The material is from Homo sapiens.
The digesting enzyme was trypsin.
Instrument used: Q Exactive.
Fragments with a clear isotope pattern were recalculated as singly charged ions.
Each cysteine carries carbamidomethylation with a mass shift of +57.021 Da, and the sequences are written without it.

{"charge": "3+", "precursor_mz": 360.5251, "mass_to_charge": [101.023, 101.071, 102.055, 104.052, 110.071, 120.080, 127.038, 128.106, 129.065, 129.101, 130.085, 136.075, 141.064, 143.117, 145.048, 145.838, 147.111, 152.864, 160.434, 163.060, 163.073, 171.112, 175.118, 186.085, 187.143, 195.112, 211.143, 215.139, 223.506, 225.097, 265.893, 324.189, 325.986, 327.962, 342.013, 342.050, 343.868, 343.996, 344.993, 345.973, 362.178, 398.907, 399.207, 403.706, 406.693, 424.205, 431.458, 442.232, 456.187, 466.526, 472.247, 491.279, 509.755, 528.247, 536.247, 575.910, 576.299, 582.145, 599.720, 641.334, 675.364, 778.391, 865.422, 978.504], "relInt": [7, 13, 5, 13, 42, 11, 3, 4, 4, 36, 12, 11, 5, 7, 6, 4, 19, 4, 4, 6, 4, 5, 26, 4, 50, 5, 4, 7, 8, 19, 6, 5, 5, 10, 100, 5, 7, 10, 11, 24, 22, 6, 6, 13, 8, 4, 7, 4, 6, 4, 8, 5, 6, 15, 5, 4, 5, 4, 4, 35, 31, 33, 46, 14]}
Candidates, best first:
* TLSHLESHR, almost certain
Modified residues: none; Molecular formula: C45H74N16O15; Calculated monoisotopic mass: 1078.5520 Da; Precursor mass error: +1.4 ppm; Intensity explained: 34%; Bonds covered: 7 of 8; Protein match: BOS complex subunit NCLN (NCLN, Q969V3); Order taken from the database: S7-H8
Fragment assignments: {"y1": 175.118, "y3": 399.207, "y4": 528.247, "y5": 641.334, "y6": 778.391, "y7": 865.422, "y8": 978.504, "b2": 215.139, "y7-H2O++": 424.205, "a2": 187.143, "imm. E": 102.055, "imm. H": 110.071}